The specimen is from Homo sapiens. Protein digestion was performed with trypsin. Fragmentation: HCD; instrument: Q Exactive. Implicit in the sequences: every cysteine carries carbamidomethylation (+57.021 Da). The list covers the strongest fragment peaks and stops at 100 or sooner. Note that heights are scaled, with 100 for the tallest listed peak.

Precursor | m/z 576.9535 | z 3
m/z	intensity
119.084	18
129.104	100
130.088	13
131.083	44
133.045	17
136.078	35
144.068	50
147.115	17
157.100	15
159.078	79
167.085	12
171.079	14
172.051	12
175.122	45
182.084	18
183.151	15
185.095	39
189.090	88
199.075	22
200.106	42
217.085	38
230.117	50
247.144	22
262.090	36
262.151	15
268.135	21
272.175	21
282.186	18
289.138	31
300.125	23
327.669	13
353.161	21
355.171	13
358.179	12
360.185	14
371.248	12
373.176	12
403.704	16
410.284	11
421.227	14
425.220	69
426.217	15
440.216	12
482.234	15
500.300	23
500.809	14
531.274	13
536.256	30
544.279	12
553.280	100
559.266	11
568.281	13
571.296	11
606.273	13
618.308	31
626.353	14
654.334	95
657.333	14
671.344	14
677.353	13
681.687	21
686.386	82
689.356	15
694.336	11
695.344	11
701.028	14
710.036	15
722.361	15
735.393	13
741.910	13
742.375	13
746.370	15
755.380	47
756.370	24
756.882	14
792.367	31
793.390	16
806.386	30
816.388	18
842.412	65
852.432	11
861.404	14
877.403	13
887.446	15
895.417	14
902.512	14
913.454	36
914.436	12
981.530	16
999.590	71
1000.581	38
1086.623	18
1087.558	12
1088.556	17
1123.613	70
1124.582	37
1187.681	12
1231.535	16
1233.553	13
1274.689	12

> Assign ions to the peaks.
y(1) 175.122; y(2) 262.151; y(3) 425.220; y(4) 553.280; y(5) 654.334; y(5)++ 327.669; y(6) 755.380; y(7) 842.412; y(8) 913.454; y(11)++ 626.353; y(13)++ 756.882; b(2) 217.085; b(5) 606.273; b(8) 887.446; y(4)-NH3 536.256; y(4)-H2O++ 268.135; b(2)-H2O 199.075; b(3)-H2O 300.125; a(2) 189.090; int(PLA) 282.186; int(KPLA) 410.284; imm. C(cam) 133.045; imm. Y 136.078

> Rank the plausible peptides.
DTTCKPLASTTQYSR (99%)

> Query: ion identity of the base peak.
The ion observed at m/z 553.280 is y(4). It represents the last 4 residues (QYSR), charge 1+.

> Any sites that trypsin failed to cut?
The peptide contains none.

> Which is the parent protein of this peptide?
Myoferlin (MYOF, Q9NZM1), residues 607 to 621.